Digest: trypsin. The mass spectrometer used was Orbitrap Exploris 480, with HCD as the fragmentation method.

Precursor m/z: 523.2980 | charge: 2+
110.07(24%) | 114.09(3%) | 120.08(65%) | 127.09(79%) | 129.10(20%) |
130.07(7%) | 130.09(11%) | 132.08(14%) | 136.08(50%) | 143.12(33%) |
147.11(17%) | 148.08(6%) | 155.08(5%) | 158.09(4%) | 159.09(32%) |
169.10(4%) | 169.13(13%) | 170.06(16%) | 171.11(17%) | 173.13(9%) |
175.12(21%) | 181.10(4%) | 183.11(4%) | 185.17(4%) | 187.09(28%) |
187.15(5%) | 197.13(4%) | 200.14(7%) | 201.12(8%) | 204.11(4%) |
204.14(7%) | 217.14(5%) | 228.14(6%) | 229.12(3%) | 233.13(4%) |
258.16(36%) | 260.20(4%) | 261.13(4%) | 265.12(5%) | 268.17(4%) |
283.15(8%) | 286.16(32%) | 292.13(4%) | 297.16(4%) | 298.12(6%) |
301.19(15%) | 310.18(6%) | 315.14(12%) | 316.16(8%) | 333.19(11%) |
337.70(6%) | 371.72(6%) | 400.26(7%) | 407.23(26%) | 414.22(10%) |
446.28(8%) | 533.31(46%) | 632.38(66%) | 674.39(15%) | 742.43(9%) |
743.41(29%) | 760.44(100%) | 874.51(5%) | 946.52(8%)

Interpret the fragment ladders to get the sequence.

Precursor: m/z 523.2980; charge: 2+; neutral mass: 1044.581 Da.

y series (read from the C-terminus; start 19.018, water plus a proton):
y1 175.12: +156.10 = R
y3 333.19: +158.07 = a gap that fits A + S, or G + T (order open)
y4 446.28: +113.09 = L/I
y5 533.31: +87.03 = S
y6 632.38: +99.07 = V
y7 760.44: +128.06 = Q
y8 946.52: +186.08 = W
The gap from the last y ion to the whole peptide (MH+) is 99.07, which corresponds to V

b ladder, read from the N-terminal end, beginning with a proton (1.007):
b2 286.16: +285.15 = a gap that fits E + R, or V + W (order open)
b3 414.22: +128.06 = Q

The steps fix VWQVSL[158.07 Da]R, where a mass stands for residues that they leave open. Read L as L or I.

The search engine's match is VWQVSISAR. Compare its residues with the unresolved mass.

158.07 = SA (calculated 158.069)
Calculated mass 1044.572 Da; observed 1044.581 Da.

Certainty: 99%
Peak assignments: 158.09 -> y1-NH3; 159.09 -> imm. W; 173.13 -> int SI-CO; 175.12 -> y1; 183.11 -> int SI-H2O; 200.14 -> int QV-CO; 201.12 -> int SI; 228.14 -> int QV; 258.16 -> a2; 286.16 -> b2; 316.16 -> y3-NH3; 333.19 -> y3; 371.72 -> y7-H2O++; 414.22 -> b3; 446.28 -> y4; 533.31 -> y5; 632.38 -> y6; 742.43 -> y7-H2O; 743.41 -> y7-NH3; 760.44 -> y7; 946.52 -> y8